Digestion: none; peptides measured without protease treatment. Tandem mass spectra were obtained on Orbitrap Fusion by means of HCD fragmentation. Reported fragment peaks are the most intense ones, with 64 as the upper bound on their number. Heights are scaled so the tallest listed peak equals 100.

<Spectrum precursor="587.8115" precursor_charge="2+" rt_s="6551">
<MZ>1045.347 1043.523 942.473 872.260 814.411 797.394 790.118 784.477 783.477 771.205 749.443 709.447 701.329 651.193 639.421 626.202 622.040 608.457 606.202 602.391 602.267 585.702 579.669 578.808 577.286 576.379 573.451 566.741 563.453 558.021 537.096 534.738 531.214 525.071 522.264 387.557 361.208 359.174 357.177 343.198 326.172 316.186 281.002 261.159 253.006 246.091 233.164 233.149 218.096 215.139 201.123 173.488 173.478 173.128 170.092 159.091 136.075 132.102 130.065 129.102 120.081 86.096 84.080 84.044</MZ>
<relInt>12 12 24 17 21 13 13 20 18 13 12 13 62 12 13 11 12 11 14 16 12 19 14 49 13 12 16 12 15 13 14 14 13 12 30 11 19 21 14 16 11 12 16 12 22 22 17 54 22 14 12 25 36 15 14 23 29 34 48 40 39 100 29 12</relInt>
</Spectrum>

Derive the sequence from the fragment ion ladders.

A neutral mass of 1173.608 Da follows from the precursor at m/z 587.8115 with charge 2+.

y series read C-terminus first; origin at water plus a proton (19.018):
y1 132.102: +113.084 = L/I
y2 233.149: +101.047 = T
y3 361.208: +128.059 = Q
Step from the final y ion to the whole peptide (MH+): 813.41 = a gap, left open

The b series is read from the N-terminus and starts from a proton (1.007):
b2 246.091: +245.084 = a gap that fits M + N (order open)
b3 359.174: +113.083 = L/I
b5 602.267: +243.093 = a gap that fits D + Q, or E + N, or G + W (order open)
b6 701.329: +99.062 = V
b7 814.411: +113.082 = L/I
b8 942.473: +128.062 = Q
b9 1043.523: +101.050 = T
Going from the last b ion to the whole peptide (MH+ minus water): 113.08 = L/I

What the steps support is <245.084>L<243.093>VLQTL; they leave the rest open. Leu and Ile weigh the same, so both are written L.

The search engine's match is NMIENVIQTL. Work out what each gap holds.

NM accounts for the 245.084 gap (calc. 245.083).
EN accounts for the 243.093 gap (calc. 243.086).
Its calculated mass is 1173.606 Da, and the precursor gives 1173.608.

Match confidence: 99%
Matched peaks: 84.044 -> E-18 immonium | 86.096 -> L/I immonium | 132.102 -> y1 | 215.139 -> y2-18 | 218.096 -> a2 | 233.149 -> y2 | 246.091 -> b2 | 343.198 -> y3-18 | 357.177 -> internal IEN | 359.174 -> b3 | 361.208 -> y3 | 578.808 -> p-18^2+ | 602.267 -> b5 | 701.329 -> b6 | 797.394 -> b7-17 | 814.411 -> b7 | 942.473 -> b8 | 1043.523 -> b9